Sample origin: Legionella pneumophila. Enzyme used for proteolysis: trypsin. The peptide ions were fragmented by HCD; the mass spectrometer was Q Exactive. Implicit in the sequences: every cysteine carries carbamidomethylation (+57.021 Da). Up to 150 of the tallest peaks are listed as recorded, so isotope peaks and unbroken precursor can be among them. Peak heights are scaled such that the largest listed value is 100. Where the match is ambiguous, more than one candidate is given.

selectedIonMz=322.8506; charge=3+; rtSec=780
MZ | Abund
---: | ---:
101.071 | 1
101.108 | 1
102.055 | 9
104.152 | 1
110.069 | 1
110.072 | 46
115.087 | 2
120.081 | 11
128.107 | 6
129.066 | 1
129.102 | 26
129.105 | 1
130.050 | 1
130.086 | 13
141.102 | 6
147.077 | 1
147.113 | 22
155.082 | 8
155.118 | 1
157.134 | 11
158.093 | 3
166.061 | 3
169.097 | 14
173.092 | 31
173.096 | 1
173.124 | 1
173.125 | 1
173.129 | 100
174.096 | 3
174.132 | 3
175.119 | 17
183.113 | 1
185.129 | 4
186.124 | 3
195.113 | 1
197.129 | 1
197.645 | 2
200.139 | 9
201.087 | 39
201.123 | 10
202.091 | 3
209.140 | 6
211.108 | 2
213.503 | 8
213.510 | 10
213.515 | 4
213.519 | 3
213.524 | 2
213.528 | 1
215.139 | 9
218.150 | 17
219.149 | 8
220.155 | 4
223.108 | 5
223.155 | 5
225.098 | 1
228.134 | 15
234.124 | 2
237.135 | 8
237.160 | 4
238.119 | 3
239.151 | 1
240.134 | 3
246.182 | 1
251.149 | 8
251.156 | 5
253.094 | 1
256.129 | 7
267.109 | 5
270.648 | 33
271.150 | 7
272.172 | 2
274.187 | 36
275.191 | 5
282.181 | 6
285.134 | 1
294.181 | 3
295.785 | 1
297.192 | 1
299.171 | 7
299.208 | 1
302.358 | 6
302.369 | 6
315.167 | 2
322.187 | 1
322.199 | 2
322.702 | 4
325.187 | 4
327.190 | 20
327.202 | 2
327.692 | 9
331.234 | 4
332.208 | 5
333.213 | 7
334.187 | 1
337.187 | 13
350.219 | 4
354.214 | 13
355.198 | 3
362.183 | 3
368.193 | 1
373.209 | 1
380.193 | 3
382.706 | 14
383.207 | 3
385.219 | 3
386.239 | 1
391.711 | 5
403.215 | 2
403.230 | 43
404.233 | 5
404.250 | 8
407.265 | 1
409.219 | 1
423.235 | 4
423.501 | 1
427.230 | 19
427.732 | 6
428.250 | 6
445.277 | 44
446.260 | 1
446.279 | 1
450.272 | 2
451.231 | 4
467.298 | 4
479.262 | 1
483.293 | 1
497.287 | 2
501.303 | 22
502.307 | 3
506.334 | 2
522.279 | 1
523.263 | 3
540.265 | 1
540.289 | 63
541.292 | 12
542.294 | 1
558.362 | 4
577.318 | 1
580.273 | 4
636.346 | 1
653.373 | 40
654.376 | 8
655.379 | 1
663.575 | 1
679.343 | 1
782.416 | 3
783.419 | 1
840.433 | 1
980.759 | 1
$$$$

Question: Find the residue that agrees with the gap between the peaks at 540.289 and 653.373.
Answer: Observed 113.084, residue mass 113.084, matched to leucine or isoleucine (L/I).

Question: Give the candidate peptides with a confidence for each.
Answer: IAELHEVR (0.99)

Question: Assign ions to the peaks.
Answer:
102.055 imm. E
110.072 imm. H
157.134 a2
158.093 y1-NH3
175.119 y1
185.129 b2
270.648 y4^2
271.150 y4^2 isotope
274.187 y2
275.191 y2 isotope
327.190 y5^2
327.692 y5^2 isotope
362.183 int(ELH-H2O)
380.193 int(ELH)
382.706 y6-H2O^2
383.207 y6-H2O^2 isotope
385.219 y3-H2O
391.711 y6^2
403.230 y3
404.233 y3 isotope
427.230 y7^2
427.732 y7^2 isotope
451.231 int(AELH)
479.262 int(LHEV)
522.279 y4-H2O
523.263 y4-NH3
540.289 y4
541.292 y4 isotope
542.294 y4 2nd isotope
636.346 y5-NH3
653.373 y5
654.376 y5 isotope
655.379 y5 2nd isotope
782.416 y6
783.419 y6 isotope

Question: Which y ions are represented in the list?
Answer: y1, y2, y3, y4, y5, y6 and y7.

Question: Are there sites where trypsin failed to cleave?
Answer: No missed cleavages.

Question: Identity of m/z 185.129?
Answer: m/z 185.129 is identified as b2, representing the first 2 residues (IA), charge 1+.